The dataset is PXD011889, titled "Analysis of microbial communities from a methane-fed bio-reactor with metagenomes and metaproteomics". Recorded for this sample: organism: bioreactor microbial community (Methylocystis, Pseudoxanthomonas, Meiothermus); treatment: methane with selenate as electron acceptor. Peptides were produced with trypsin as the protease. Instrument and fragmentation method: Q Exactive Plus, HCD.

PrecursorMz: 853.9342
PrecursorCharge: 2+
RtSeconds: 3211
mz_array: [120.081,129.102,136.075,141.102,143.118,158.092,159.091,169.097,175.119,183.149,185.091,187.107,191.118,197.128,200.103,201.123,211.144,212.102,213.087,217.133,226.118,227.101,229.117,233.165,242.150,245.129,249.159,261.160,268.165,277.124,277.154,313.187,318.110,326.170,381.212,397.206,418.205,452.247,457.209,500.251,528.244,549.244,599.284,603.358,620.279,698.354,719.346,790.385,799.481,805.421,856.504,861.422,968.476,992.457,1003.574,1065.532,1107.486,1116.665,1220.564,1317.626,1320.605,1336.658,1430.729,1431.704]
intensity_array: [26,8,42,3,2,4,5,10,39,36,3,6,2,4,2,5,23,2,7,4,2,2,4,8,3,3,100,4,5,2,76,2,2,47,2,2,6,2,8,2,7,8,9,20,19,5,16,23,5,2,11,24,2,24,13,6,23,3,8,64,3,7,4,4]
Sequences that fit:
1. IYIPLDMAAVAMGADR, 0.50
2. LYIPLDMAAVAMGADR, 0.50
These differ only by I and L, which have the same mass.
Measured neutral mass: 1705.854 Da
Peak labels, taking the likeliest candidate: 175.12 y(1), 418.21 y(4), 549.24 y(5), 620.28 y(6), 719.35 y(7), 790.39 y(8), 861.42 y(9), 992.46 y(10), 1107.49 y(11), 1220.56 y(12), 1317.63 y(13), 277.15 b(2), 158.09 y(1)-NH3, 249.16 a(2), 183.15 internal IP-CO, 201.12 internal LD-CO, 211.14 internal IP, 229.12 internal LD, 242.15 internal AAV, 313.19 internal AAVA, 318.11 internal DMA, 326.17 internal PLD, 457.21 internal PLDM, 528.24 internal PLDMA, 599.28 internal PLDMAA, 136.08 imm. Y